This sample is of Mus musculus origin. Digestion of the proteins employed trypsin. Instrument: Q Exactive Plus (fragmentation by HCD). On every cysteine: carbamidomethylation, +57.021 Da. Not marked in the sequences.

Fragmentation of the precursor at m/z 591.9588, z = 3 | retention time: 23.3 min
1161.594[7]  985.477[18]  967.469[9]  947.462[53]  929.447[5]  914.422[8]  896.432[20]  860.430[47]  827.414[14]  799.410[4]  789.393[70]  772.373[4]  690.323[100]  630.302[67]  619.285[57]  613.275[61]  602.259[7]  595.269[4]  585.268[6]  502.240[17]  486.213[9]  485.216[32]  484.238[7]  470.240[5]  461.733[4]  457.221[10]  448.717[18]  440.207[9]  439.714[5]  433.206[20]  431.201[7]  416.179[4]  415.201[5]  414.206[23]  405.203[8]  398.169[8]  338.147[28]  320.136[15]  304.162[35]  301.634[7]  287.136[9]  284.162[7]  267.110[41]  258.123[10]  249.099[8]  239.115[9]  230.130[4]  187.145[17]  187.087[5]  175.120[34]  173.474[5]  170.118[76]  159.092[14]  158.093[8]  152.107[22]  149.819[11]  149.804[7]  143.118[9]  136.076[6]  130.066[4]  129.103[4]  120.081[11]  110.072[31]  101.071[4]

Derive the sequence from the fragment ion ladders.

At charge 3+, a precursor m/z of 591.9588 gives a neutral mass of 1772.855 Da.

Reading from the C-terminal end, the y series starts at water plus a proton (19.018):
y1 175.120: +156.102 = R
y2 304.162: +129.042 = E
y3 433.206: +129.044 = E
y4 619.285: +186.079 = W
y5 690.323: +71.038 = A
y6 789.393: +99.070 = V
y7 860.430: +71.037 = A
y8 947.462: +87.032 = S
y(n) 1161.594: +214.132 = a gap that fits L/I + T (order open)
Subtracting the last y ion from MH+: 612.27 = a gap of unknown composition

b ladder, starting at 1.007 for a proton, read from the N-terminus:
b2 267.110: +266.103 = a gap that fits E + H (order open)
b3 338.147: +71.037 = A
b4 485.216: +147.069 = F
b5 613.275: +128.059 = Q
b(n) 827.414: +214.139 = a gap that fits L/I + T (order open)
b(n) 985.477: +158.063 = a gap that fits A + S, or G + T (order open)

Partial sequence: <gap 266.103>AFQ<gap 214.139>SAVAWEER.

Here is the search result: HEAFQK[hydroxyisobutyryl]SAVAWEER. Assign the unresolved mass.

Gap 266.103 -> HE (266.102)
Gap 214.139 -> K[hydroxyisobutyryl] (214.132)
Total: 1772.848 Da calculated, 1772.855 Da from the precursor.

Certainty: 90%
Assignments:
- y1, 175.120
- y2, 304.162
- y3, 433.206
- y4, 619.285
- y5, 690.323
- y6, 789.393
- y7, 860.430
- y8, 947.462
- y9, 1161.594
- b2, 267.110
- b3, 338.147
- b4, 485.216
- b5, 613.275
- b6, 827.414
- b6++, 414.206
- b8, 985.477
- y1-NH3, 158.093
- y2-NH3, 287.136
- y3-NH3, 416.179
- y4-NH3, 602.259
- y4-NH3++, 301.634
- y8-H2O, 929.447
- b2-H2O, 249.099
- b3-H2O, 320.136
- b5-H2O, 595.269
- b6-H2O++, 405.203
- b7-H2O, 896.432
- b7-H2O++, 448.717
- b8-H2O, 967.469
- b8-H2O++, 484.238
- a2, 239.115
- a4, 457.221
- a6, 799.410
- int. AW-CO, 230.130
- int. AW, 258.123
- imm. Q, 101.071
- imm. H, 110.072
- imm. F, 120.081
- imm. W, 159.092